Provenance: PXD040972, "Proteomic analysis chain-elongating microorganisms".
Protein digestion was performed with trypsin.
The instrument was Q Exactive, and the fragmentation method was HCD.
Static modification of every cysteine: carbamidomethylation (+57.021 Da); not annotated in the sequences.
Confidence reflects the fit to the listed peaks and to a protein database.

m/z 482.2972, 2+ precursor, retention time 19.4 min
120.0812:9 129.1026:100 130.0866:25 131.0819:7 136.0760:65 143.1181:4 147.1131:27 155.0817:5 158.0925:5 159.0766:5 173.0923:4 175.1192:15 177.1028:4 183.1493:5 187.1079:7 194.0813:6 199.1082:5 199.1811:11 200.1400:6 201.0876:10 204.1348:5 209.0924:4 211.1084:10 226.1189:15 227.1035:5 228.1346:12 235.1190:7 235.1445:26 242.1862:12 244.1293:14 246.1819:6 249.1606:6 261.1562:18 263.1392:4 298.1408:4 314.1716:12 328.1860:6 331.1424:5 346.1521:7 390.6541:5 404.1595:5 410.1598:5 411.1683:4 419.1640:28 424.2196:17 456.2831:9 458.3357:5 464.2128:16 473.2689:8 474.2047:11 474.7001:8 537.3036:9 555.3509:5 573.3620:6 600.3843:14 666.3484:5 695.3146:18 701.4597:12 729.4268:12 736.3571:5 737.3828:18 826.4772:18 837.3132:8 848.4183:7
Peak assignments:
y1 +K	147.1131
y2 +V	246.1819
y4 +IV	458.3357
y5 +D	573.3620
y6 +K	701.4597
b2 +YV	263.1392
y1-H2O	129.1026
y1-NH3	130.0866
y5-H2O	555.3509
a2	235.1445
internal DIV	328.1860
internal VKDI	456.2831
imm Y	136.0760
Proposed sequence: YVKDIVVK [near certain, 99%]
Mods: none
Chemical formula: C46H78N10O12
Theoretical neutral mass: 962.5801 Da
Share of listed intensity explained: 39%
Backbone bonds with an ion: 5 of 7
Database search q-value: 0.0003
Residues whose order the peaks leave open: Y1-V2, I5-V6